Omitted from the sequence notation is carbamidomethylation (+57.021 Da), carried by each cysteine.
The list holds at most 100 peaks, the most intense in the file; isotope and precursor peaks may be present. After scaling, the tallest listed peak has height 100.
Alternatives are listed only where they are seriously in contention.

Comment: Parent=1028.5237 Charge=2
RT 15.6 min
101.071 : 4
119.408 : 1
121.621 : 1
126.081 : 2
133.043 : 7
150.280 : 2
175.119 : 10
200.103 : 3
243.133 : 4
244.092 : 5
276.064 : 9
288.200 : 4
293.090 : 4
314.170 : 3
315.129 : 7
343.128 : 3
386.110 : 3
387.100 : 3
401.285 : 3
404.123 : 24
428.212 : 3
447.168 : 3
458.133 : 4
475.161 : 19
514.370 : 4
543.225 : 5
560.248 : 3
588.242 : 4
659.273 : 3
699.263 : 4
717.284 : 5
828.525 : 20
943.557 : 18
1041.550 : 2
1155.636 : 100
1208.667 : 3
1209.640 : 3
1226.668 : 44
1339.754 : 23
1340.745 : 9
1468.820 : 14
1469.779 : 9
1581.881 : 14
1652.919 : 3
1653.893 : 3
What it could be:
- CDQALELAPDDNSLLLLR, very strong, 99%
Chemical formula: C87H146N24O31S
Theoretical neutral mass: 2055.0307 Da
Backbone bonds with an ion: 13 of 17
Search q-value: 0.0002
Measured neutral mass: 2055.033 Da
Order taken from the database: C1-D2, P9-D10, N12-L14
Annotation: 101.071 is imm. Q, 133.043 is a1, 175.119 is y1, 200.103 is int. QA, 243.133 is int. LE, 244.092 is int. DQ, 276.064 is b2, 288.200 is y2, 314.170 is int. ALE, 315.129 is int. DQA, 386.110 is b3-H2O, 387.100 is b3-NH3, 401.285 is y3, 404.123 is b3, 428.212 is int. DQAL, 447.168 is a4, 458.133 is b4-NH3, 475.161 is b4, 514.370 is y4, 560.248 is a5, 588.242 is b5, 717.284 is b6, 828.525 is y7, 943.557 is y8, 1041.550 is y9-NH3, 1155.636 is y10, 1208.667 is y11-H2O, 1209.640 is y11-NH3, 1226.668 is y11, 1339.754 is y12, 1581.881 is y14, 1652.919 is y15

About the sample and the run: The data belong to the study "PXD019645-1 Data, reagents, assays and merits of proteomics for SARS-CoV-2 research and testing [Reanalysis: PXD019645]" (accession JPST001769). Proteins were proteolysed with trypsin. The data come from Orbitrap Fusion Lumos.